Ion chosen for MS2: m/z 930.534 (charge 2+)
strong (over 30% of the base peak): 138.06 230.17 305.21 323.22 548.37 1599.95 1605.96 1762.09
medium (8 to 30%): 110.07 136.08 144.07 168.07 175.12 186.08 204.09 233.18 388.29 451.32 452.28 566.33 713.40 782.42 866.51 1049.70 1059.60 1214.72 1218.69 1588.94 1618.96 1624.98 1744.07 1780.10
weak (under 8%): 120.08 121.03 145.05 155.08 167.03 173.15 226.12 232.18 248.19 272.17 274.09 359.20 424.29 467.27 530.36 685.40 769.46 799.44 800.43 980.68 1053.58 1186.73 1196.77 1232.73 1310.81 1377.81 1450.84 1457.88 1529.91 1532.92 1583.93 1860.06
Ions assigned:
y1+	451.32
y2+	548.37
y3+	980.68
b1+	452.28
b2+	566.33
b3+	713.40
y2-H2O+	530.36
y4-H3PO4+	1049.70
y5-H3PO4+	1196.77
y6-H3PO4+	1310.81
b4-H3PO4+	782.42
b5-H3PO4+	1214.72
a1+	424.29
a3+	685.40
prec+	1860.06
Imm-F	120.08
intact tag	305.21
Possible sequences:
#1 (tmtpro)-FNFS(ph)K(tmtpro)PK(tmtpro) (very high, 99%)
Mods: a TMTpro tag on the N-terminus, phosphorylation on S4, a TMTpro tag on K5 and a TMTpro tag on K7 | Calculated mass: 1859.0528 Da | Matched intensity: 25% | Bond coverage: 6 of 6 | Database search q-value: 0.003 | Protein: Neuroblast differentiation-associated protein AHNAK (AHNAK, Q09666) | Neutral mass: 1859.053 Da | Order taken from the database: none

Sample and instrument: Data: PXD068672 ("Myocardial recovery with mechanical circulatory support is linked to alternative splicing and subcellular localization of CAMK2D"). The sample is from Homo sapiens. SP3 digestion with Lys-C/trypsin, serial TiO2 then Fe-NTA phosphopeptide enrichment, TMTpro labelling, high-pH reversed-phase fractionation into 12 fractions, nanoLC C18 on Q Exactive HF-X, MS2 by HCD. The sample: material: left ventricular myocardium. The digest was prepared with trypsin. For these measurements the instrument was Q Exactive HF-X. Peaks come from MaxQuant's processed lists, in which most multiply charged fragments are given as 1+.